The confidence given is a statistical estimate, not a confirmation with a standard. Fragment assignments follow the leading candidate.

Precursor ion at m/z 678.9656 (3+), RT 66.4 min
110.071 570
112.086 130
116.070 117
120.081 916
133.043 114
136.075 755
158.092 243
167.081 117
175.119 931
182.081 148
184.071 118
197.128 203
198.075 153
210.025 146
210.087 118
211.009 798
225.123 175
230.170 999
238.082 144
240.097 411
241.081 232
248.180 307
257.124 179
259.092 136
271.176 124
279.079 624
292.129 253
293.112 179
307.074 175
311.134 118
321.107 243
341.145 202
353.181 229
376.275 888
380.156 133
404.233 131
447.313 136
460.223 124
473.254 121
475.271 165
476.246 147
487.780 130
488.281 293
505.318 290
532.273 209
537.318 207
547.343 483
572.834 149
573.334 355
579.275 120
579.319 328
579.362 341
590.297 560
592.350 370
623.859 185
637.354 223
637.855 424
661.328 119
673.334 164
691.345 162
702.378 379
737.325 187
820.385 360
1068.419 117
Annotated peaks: 112.086 imm R-NH3, 120.081 imm F, 133.043 imm C(cam), 158.092 y1-NH3+, 175.119 y1+, 230.170 cleaved tag, 404.233 b2+, 475.271 b3+, 476.246 y4+, 590.297 b4+, 673.334 b5-H2O+, 691.345 b5+, 737.325 y6+, 820.385 b6+, 1068.419 y9+
Proposed peptides:
1) [+229.1629]-SSADTEFSDEC[+57.0215]TTAER | 99%
PTMs: a TMT 6/10/11-plex tag on the N-terminus and carbamidomethylation on C11 | Error: +3.1 ppm | Explained intensity: 29% | Bonds covered: 9 of 15 | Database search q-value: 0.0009 | From protein: 3'-5' RNA helicase YTHDC2 (YTHDC2, Q9H6S0) | Taxon: Homo sapiens

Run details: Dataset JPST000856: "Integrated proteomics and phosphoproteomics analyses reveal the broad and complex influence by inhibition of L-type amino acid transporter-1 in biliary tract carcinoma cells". Sample source (organism): Homo sapiens. Enzyme: trypsin. The instrument in this experiment was Q Exactive.